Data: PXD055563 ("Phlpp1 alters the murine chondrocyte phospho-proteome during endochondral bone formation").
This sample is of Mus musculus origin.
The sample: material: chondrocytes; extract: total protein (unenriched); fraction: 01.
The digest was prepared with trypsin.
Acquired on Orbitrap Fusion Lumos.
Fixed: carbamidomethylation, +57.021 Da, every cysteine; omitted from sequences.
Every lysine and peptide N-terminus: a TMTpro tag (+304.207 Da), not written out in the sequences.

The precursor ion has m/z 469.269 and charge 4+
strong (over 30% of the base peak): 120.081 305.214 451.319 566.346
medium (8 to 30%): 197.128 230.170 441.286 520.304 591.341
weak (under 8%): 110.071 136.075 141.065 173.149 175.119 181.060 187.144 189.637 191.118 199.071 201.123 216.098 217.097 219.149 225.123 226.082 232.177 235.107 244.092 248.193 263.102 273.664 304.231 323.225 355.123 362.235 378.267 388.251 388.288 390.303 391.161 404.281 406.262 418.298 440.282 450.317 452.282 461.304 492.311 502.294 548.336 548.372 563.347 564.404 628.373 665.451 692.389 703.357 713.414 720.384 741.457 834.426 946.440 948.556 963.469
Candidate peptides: {"TNAENEFVTIK": "secure"}
Calculated monoisotopic mass: 1873.0442 Da
Explained intensity: 59%
Bonds covered: 9 of 10
Observed mass: 1873.047 Da
Order taken from the database: F7-V8
Fragment assignments: imm. F = 120.081, y1 = 451.319, whole tag = 305.214, b2 = 520.304, b3 = 591.341, b4 = 720.384, b1 = 406.262, y2 = 564.404, internal-EN = 244.092, internal-EN-18 = 226.082, a3 = 563.347, y3 = 665.451, b5 = 834.426, internal-EN-28 = 216.098, internal-NEF = 391.161, a2 = 492.311, b6 = 963.469, internal-VT = 201.123, a4 = 692.389, b2-18 = 502.294, b4-17 = 703.357, b6-17 = 946.440, a1 = 378.267